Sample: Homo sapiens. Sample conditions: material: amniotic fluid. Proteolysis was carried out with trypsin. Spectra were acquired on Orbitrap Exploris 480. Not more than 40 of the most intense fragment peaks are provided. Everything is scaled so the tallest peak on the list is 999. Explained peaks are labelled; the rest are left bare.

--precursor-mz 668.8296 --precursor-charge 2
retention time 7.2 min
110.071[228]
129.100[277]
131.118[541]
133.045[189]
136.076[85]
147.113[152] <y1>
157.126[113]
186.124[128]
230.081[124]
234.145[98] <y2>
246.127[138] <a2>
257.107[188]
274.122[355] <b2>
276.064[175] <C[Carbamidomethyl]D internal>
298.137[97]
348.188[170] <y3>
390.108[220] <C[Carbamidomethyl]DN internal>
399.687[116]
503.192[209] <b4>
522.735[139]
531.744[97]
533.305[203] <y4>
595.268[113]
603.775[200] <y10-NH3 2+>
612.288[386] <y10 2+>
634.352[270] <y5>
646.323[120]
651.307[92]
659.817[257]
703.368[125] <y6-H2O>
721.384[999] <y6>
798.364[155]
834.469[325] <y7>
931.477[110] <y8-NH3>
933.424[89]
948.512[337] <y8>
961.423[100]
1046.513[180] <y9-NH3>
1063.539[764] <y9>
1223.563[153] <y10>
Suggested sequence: LC[Carbamidomethyl]DNLSTK[Carbamidomethyl]NSK 90%
Molecular formula: C53H93N17O21S | Intensity explained: 63% | Observed mass: 1335.645 Da